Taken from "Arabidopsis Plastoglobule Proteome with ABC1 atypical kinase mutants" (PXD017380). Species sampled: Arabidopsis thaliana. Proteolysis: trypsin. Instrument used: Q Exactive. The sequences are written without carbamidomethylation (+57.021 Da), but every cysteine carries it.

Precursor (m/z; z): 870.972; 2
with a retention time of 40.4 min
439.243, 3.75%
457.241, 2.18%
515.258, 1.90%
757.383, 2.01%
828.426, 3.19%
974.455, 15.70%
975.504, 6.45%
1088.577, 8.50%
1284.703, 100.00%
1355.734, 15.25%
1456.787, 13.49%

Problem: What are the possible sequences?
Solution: GNITAPVIFALENEPR
Certainty: 99%

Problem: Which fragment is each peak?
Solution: [(457.241, "b(5)"), (515.258, "y(4)"), (757.383, "y(6)"), (828.426, "y(7)"), (975.504, "y(8)"), (1088.577, "y(9)"), (1284.703, "y(11)"), (1355.734, "y(12)"), (1456.787, "y(13)")]

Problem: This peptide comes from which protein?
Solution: Solanesyl diphosphate synthase 2, chloroplastic (SPS2, Q76FS5), residues 332 to 347 (not unique: other genes encoding it, 1).